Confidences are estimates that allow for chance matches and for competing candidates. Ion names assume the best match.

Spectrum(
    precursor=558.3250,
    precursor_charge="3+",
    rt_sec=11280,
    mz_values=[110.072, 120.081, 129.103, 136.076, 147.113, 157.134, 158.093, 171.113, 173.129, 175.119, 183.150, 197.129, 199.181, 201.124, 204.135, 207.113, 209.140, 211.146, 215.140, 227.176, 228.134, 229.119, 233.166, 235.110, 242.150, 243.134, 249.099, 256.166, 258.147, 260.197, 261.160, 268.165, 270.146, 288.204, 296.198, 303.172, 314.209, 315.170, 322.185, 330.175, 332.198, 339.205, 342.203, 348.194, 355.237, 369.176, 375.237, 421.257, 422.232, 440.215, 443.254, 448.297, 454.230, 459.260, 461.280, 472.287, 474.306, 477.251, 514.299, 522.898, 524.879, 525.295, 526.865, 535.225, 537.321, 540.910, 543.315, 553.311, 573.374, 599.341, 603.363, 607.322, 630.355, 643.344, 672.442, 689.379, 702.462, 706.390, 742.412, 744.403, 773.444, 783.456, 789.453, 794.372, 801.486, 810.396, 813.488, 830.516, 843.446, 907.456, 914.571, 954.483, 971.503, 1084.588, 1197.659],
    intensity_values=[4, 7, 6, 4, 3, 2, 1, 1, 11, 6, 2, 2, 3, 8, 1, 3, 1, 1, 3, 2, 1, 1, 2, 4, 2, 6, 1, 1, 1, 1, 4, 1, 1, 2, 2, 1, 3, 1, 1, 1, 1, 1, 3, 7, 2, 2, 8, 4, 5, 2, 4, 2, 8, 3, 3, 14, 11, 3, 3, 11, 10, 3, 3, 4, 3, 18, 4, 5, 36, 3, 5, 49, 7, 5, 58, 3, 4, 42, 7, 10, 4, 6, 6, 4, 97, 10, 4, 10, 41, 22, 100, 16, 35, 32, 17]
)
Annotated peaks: 175.119 is y1 | 322.185 is y2 | 421.257 is y3 | 607.322 is y5 | 706.390 is y6 | 843.446 is y7 | 422.232 is y7^2+ | 971.503 is y8 | 1084.588 is y9 | 1197.659 is y10 | 599.341 is y10^2+ | 702.462 is b6 | 830.516 is b7 | 158.093 is y1-17 | 954.483 is y8-17 | 477.251 is y8-18^2+ | 459.260 is b4-17 | 813.488 is b7-17 | 348.194 is internal SFL | 355.237 is internal LLQ | 461.280 is internal SFLL | 110.072 is H immonium | 120.081 is F immonium
Matches: {"KSFLLLQHVGEVFR": "99%"}
PTMs: none | Chemical formula: C79H125N21O19 | Error: +4.2 ppm | Cleavages seen: 9 of 13 | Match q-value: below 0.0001 | Measured neutral mass: 1671.953 Da
Probable second peptide in the scan: SLLEVVVLSR, charge 2, m/z 557.85; its peaks: 201.124 is b2 | 314.209 is b3 | 375.237 is y3 | 443.254 is b4 | 474.306 is y4 | 573.374 is y5 | 672.442 is y6 | 801.486 is y7 | 914.571 is y8

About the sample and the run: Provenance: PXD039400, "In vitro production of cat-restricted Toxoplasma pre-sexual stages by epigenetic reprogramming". Organisms in this study: Homo sapiens and Toxoplasma gondii RH. The sample: strain: RH AP2XII-1 mAID / AP2XI-2 mAID; material: infected human foreskin fibroblast cells; genotype: AP2XII-1 and AP2XI-2 conditional double knockdown (auxin-inducible degron); treatment: indole-3-acetic acid (AP2 depletion); time: 48 h; medium: DMEM with 10% fetal bovine serum. Proteins were subjected to digestion with trypsin. The mass spectrometer used for acquisition was Q Exactive HF.